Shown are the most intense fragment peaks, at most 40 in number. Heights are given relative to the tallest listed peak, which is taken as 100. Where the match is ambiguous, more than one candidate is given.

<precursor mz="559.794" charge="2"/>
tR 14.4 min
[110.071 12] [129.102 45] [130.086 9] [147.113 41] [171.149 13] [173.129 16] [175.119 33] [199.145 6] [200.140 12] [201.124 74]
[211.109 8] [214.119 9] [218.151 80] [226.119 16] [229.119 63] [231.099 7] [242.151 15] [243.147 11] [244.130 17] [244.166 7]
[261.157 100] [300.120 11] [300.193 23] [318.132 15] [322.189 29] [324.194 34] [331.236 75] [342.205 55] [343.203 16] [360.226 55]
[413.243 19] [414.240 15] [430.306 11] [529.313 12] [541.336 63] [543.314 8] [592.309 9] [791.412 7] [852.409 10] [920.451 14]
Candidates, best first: {"VVEAQSATGTR": "very likely"}
Modifications: none
Chemical formula: C45H79N15O18
Source protein: FI07923p (Karybeta3, Q9VN44)
Residues: 1052-1062
Observed mass: 1117.573 Da
Order not fixed by the main ion series: A4-Q5, S6-T10
Labelled peaks: y1 175.12, y6 592.31, y8 791.41, y9 920.45, b2 199.15, y5-H2O++ 244.13, a2 171.15, a3 300.19

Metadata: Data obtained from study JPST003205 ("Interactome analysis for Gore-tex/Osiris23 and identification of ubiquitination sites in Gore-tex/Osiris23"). Sampled organism(s): Drosophila melanogaster. The study asks how the ER protein Gore-tex/Osiris23 (Gox) drives nanopore formation in Drosophila olfactory hair cuticle through ER-phagy and endocytosis. Affinity purification mass spectrometry of tagged Gox expressed in S2 cells was used to find interacting proteins, and a PTM analysis mapped Gox ubiquitination sites. Sample details: strain: Schneider 2 (S2) cells; material: cultured cells; medium: Sf-900II serum-free medium. Digestion: trypsin.